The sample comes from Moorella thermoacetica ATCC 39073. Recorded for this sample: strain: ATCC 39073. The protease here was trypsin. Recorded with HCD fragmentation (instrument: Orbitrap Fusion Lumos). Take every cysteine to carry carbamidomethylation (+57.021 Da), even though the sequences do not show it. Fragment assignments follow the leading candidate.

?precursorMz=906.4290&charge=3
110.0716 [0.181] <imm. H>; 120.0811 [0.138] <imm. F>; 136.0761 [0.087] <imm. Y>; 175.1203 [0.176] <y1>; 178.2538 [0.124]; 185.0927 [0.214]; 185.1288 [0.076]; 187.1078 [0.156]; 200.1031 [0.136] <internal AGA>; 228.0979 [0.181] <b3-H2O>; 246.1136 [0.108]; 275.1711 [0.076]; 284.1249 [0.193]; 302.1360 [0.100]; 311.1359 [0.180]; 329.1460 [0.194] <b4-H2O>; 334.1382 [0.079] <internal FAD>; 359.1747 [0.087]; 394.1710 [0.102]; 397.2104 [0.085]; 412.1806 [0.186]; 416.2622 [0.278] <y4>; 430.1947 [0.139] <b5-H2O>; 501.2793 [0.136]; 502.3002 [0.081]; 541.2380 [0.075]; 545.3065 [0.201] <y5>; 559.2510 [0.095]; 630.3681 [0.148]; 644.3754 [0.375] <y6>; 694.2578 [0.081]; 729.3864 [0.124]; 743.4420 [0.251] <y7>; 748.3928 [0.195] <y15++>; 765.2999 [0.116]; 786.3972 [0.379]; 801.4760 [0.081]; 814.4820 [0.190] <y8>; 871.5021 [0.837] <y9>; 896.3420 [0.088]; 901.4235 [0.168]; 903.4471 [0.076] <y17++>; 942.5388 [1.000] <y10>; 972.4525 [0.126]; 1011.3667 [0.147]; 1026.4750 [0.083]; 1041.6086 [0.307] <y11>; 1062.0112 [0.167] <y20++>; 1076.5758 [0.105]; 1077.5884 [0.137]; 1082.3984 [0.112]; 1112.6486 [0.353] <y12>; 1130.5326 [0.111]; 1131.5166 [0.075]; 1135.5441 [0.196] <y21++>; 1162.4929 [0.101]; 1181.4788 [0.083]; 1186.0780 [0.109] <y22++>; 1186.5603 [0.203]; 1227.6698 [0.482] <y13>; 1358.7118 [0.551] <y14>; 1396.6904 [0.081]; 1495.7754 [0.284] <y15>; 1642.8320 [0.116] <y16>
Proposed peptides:
  SGTTTFADMYFHMDAVAGAVVEAGLR (confidence 0.99)
Formula: C119H181N31O38S2
Matched intensity: 61%
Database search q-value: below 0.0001
Observed mass: 2716.265 Da
Order taken from the database: S1-T4, A7-M9, A23-L25
Probably mixed in: DVSLSTMFEAVGAVQAGK, 2+, precursor 905.45. Ions: y3 (275.1711), b3 (302.1360), y5 (502.3002), y11 (1076.5758)